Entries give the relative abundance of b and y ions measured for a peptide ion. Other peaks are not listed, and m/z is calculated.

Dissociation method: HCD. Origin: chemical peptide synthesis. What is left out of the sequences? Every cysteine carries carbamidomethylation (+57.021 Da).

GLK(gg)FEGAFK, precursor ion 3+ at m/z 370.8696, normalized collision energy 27
147.113/30 [y1]
171.113/23 [b2]
183.113/4 [y3(2+)]
207.129/5 [b3(2+)]
211.624/2 [y4(2+)]
294.181/42 [y2]
345.184/2 [b5(2+)]
349.679/4 [y6(2+)]
365.218/11 [y3]
413.251/42 [b3]
422.240/100 [y4]
470.748/11 [y7(2+)]
527.290/1 [y8(2+)]
551.282/42 [y5]
560.319/8 [b4]
698.351/36 [y6]

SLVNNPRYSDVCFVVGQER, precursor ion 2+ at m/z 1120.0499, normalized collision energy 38
175.119/75 [y1]
201.123/70 [b2]
300.192/20 [b3]
304.162/8 [y2]
432.220/8 [y3]
489.242/46 [y4]
528.278/7 [b5]
588.310/24 [y5]
687.378/13 [y6]
781.432/12 [b7]
834.447/23 [y7]
856.415/42 [y14(2+)]
913.436/10 [y15(2+)]
994.477/38 [y8]
1093.546/93 [y9]
1146.554/100 [b10]
1208.573/17 [y10]
1245.622/27 [b11]
1295.605/40 [y11]
1405.653/16 [b12]
1458.668/43 [y12]
1552.721/11 [b13]
1651.790/20 [b14]

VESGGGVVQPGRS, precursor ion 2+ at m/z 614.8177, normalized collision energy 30
229.118/61 [b2]
316.150/9 [b3]
319.172/2 [y3]
373.172/1 [b4]
416.225/100 [y4]
430.193/1 [b5]
457.246/9 [y10(2+)]
487.215/11 [b6]
500.762/5 [y11(2+)]
544.284/43 [y5]
565.283/1 [y12(2+)]
586.283/14 [b7]
643.352/64 [y6]
685.352/6 [b8]
742.421/10 [y7]
799.442/16 [y8]
813.410/5 [b9]
856.464/17 [y9]
913.485/27 [y10]
1000.517/94 [y11]
1129.560/7 [y12]

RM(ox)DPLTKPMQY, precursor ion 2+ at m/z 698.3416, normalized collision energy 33
182.081/11 [y1]
304.144/3 [b2]
310.140/49 [y2]
419.171/97 [b3]
441.180/14 [y3]
478.255/15 [b8(2+)]
516.224/5 [b4]
538.233/100 [y4]
543.775/6 [b9(2+)]
607.805/12 [b10(2+)]
629.308/31 [b5]
730.355/42 [b6]
767.376/8 [y6]
858.450/66 [b7]
977.512/40 [y8]
1086.543/12 [b9]

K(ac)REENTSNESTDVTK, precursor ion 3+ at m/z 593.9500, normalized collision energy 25
147.113/6 [y1]
248.160/13 [y2]
293.153/2 [b4(2+)]
327.214/2 [b2]
347.229/7 [y3]
350.175/18 [b5(2+)]
390.193/2 [y7(2+)]
400.698/62 [b6(2+)]
444.215/12 [b7(2+)]
447.214/17 [y8(2+)]
456.257/2 [b3]
462.256/8 [y4]
490.730/12 [y9(2+)]
501.236/12 [b8(2+)]
541.254/8 [y10(2+)]
563.304/25 [y5]
565.757/40 [b9(2+)]
585.299/10 [b4]
609.273/2 [b10(2+)]
650.336/80 [y6]
699.342/35 [b5]
717.311/4 [b12(2+)]
779.378/46 [y7]
800.390/30 [b6]
887.422/30 [b7]
893.421/100 [y8]
980.453/25 [y9]
1001.465/8 [b8]
1081.501/3 [y10]

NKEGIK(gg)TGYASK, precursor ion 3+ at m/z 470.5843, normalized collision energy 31
147.113/12 [y1]
234.145/24 [y2]
234.626/1 [y4(2+)]
243.145/4 [b2]
305.182/21 [y3]
313.661/4 [y6(2+)]
372.188/17 [b3]
392.719/7 [b6(2+)]
429.209/11 [b4]
434.730/28 [y7(2+)]
443.243/4 [b7(2+)]
468.245/17 [y4]
491.272/6 [y8(2+)]
519.783/7 [y9(2+)]
525.267/65 [y5]
542.293/33 [b5]
626.314/100 [y6]
648.351/54 [y11(2+)]
784.431/3 [b6]
868.452/13 [y7]
981.536/2 [y8]
1038.558/3 [y9]